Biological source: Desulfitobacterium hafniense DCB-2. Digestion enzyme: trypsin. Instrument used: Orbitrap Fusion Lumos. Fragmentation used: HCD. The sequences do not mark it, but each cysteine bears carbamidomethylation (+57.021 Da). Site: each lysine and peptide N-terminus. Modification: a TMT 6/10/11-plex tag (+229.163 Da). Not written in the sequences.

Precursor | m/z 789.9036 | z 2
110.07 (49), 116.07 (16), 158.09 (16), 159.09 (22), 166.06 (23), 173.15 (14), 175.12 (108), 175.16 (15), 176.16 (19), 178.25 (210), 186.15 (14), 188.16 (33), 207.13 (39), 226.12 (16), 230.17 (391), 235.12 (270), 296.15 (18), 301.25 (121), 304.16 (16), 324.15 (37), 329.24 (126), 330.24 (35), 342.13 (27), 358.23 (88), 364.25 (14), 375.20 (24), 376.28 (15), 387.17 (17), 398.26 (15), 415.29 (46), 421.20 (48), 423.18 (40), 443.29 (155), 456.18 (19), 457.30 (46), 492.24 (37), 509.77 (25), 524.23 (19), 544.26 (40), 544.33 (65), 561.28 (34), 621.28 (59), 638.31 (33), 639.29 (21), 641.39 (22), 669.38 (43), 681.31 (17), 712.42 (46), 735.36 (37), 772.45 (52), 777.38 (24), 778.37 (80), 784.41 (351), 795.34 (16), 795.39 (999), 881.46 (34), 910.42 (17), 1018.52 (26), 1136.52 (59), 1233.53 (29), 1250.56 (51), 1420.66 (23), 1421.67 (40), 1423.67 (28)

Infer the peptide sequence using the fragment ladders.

Precursor at m/z 789.9036 and 2+, hence neutral mass 1577.793 Da.

Reading the y ions from the C-terminus, with water plus a proton (19.018) as the start:
y1 175.12: +156.10 = R
y2 304.16: +129.04 = E
y3 375.20: +71.04 = A
y4 561.28: +186.08 = W
y6 795.39: +234.11 = maybe A + Y, or F + S, or H + P; order not shown
y7 910.42: +115.03 = D
y9 1136.52: +226.10 = maybe E + P; order not shown
y10 1250.56: +114.04 = N
How far from the last y ion to MH+? 328.24 = V with the terminal +229.16

Beginning at a proton (1.007), read the b ions from the N-terminus:
b1 329.24: +328.23 = V with the terminal +229.16
b2 443.29: +114.05 = N
b4 669.38: +226.09 = maybe E + P; order not shown
b5 784.41: +115.03 = D
b6 881.46: +97.05 = P
b7 1018.52: +137.06 = H

These singly charged ions give only part of the sequence: VN[226.09 Da]DPHWAER.

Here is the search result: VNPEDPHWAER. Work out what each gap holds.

Gap 226.09 -> PE (226.095)
Whole peptide: calculated 1577.779 Da, measured 1577.793.

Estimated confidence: 0.99
Peak assignments: 110.07 immonium H; 158.09 y1-NH3; 159.09 immonium W; 175.12 y1; 207.13 internal PH-CO; 230.17 cleaved tag; 235.12 internal PH; 296.15 internal HW-CO; 301.25 a1; 304.16 y2; 324.15 internal HW; 329.24 b1; 342.13 internal PED; 375.20 y3; 387.17 internal WAE; 415.29 a2; 421.20 internal PHW; 443.29 b2; 456.18 internal NPED; 492.24 internal PHWA; 509.77 b7++; 524.23 internal HWAE; 544.26 y4-NH3; 561.28 y4; 621.28 internal PHWAE; 641.39 a4; 669.38 b4; 681.31 y5-NH3; 777.38 y6-H2O; 778.37 y6-NH3; 784.41 b5; 795.39 y6; 881.46 b6; 910.42 y7; 1018.52 b7; 1136.52 y9; 1233.53 y10-NH3; 1250.56 y10